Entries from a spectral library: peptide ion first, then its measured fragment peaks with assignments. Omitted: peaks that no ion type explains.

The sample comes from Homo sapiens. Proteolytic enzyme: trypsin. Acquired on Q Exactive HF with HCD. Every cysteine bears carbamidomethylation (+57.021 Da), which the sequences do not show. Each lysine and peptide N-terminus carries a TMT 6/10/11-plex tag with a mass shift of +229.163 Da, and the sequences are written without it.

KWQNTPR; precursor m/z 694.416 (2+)
(112.087, 8) (Imm-R-NH3);(158.092, 11) (y1-NH3)
(175.119, 25) (y1);(230.170, 100) (tag ion)
(255.145, 16) (y2-NH3);(272.171, 37) (y2)
(373.220, 7) (y3);(470.236, 7) (y4-NH3)
(508.309, 35) (b4^2+);(549.827, 7) (b5-H2O^2+)
(558.831, 18) (b5^2+);(559.433, 10) (a1)
(587.428, 35) (b1);(685.409, 8) (parent-H2O^2+)
(685.901, 28) (parent-NH3^2+);(745.514, 7) (a2)
(773.507, 8) (b2);(801.400, 18) (y6)
(901.565, 13) (b3);(1015.608, 14) (b4)
(1088.660, 11) (a5);(1116.657, 11) (b5)
Reliability: 99%

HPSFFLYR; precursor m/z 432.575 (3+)
(110.072, 34) (Imm-H);(112.087, 3) (Imm-R-NH3)
(120.081, 95) (Imm-F);(136.076, 22) (Imm-Y)
(157.097, 15) (PS-CO internal);(158.092, 12) (y1-NH3)
(167.082, 8) (PS-H2O internal);(175.119, 34) (y1)
(184.118, 8) (b1^2+);(185.092, 6) (PS internal)
(207.113, 7) (SF-CO internal);(230.170, 100) (tag ion)
(233.165, 9) (FL-CO internal);(235.108, 7) (SF internal)
(261.160, 5) (FL internal);(267.149, 8) (FF-CO internal)
(267.155, 11) (b3-H2O^2+);(276.161, 5) (b3^2+)
(295.144, 9) (FF internal);(321.156, 16) (y2-NH3)
(338.182, 11) (y2);(339.234, 32) (a1)
(367.229, 66) (b1);(382.176, 7) (SFF internal)
(434.240, 4) (y3-NH3);(451.266, 15) (y3)
(533.304, 6) (b3-H2O);(551.314, 4) (b3)
(598.335, 17) (y4);(745.403, 12) (y5)
(832.435, 14) (y6)
Reliability: 99%

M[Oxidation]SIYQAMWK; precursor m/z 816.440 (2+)
(136.076, 11) (Imm-Y);(159.092, 10) (Imm-W)
(230.170, 100) (tag ion);(363.166, 7) (YQA internal)
(376.275, 48) (y1);(377.206, 6) (b1)
(400.239, 33) (b2-CH4SO);(464.237, 7) (b2)
(513.324, 31) (b3-CH4SO);(549.327, 4) (a3)
(562.356, 38) (y2);(577.322, 4) (b3)
(676.387, 28) (b4-CH4SO);(693.393, 23) (y3)
(764.433, 27) (y4);(784.439, 39) (parent-CH4SO^2+)
(804.445, 43) (b5-CH4SO);(875.483, 39) (b6-CH4SO)
(892.492, 14) (y5);(939.482, 4) (b6)
(1006.524, 21) (b7-CH4SO);(1055.555, 17) (y6)
(1168.639, 11) (y7);(1192.604, 4) (b8-CH4SO)
(1255.672, 9) (y8)
Reliability: 99%

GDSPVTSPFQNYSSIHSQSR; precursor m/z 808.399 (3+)
(110.072, 35) (Imm-H);(120.081, 23) (Imm-F)
(136.076, 18) (Imm-Y);(157.097, 6) (SP-CO internal)
(158.092, 7) (y1-NH3);(175.119, 15) (y1)
(185.092, 6) (SP internal);(217.134, 40) (PF-CO internal)
(225.098, 13) (HS internal);(230.170, 17) (tag ion)
(243.109, 7) (QN internal);(245.129, 17) (PF internal)
(250.119, 9) (NY-CO internal);(276.134, 7) (FQ internal)
(278.113, 5) (NY internal);(287.192, 6) (b1)
(307.654, 7) (y5^2+);(373.187, 19) (y3-NH3)
(390.209, 6) (y3);(402.218, 50) (b2)
(425.214, 5) (SSIH internal);(460.217, 5) (y4-NH3)
(461.255, 13) (a3);(471.240, 16) (b3-H2O)
(477.241, 34) (y4);(487.230, 6) (PFQN internal)
(489.250, 100) (b3);(586.303, 7) (b4)
(597.273, 12) (y5-NH3);(614.300, 38) (y5)
(657.377, 45) (a5);(685.371, 64) (b5)
(727.384, 11) (y6);(758.424, 13) (a6)
(768.409, 29) (b6-H2O);(786.419, 33) (b6)
(814.416, 15) (y7);(845.456, 20) (a7)
(855.441, 41) (b7-H2O);(873.451, 37) (b7)
(901.448, 48) (y8);(1064.511, 23) (y9)
(1117.572, 5) (b9);(1161.528, 7) (y10-NH3)
(1178.554, 28) (y10);(1289.589, 8) (y11-NH3)
(1306.613, 12) (y11)
Reliability: 99%

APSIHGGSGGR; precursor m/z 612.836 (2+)
(110.072, 36) (Imm-H);(112.087, 5) (Imm-R-NH3)
(158.092, 8) (y1-NH3);(167.081, 3) (PS-H2O internal)
(175.119, 13) (y1);(185.092, 5) (PS internal)
(195.088, 7) (HG internal);(230.170, 100) (tag ion)
(252.109, 3) (HGG internal);(273.212, 49) (a1)
(289.162, 3) (y3);(301.207, 39) (b1)
(314.151, 6) (y7^2+);(368.221, 7) (b5^2+)
(396.732, 6) (b6^2+);(425.242, 4) (b7^2+)
(433.215, 5) (y5);(435.234, 8) (PSIH internal)
(457.297, 5) (a3);(462.736, 3) (y10^2+)
(473.210, 6) (y6-NH3);(485.292, 17) (b3)
(490.237, 19) (y6);(570.381, 15) (a4)
(580.365, 3) (b4-H2O);(598.376, 22) (b4)
(610.269, 7) (y7-NH3);(627.296, 18) (y7)
(707.438, 3) (a5);(735.435, 7) (b5)
(740.380, 5) (y8);(827.412, 6) (y9)
(906.454, 7) (y10-H2O);(907.436, 7) (y10-NH3)
(924.464, 57) (y10)
Reliability: 99%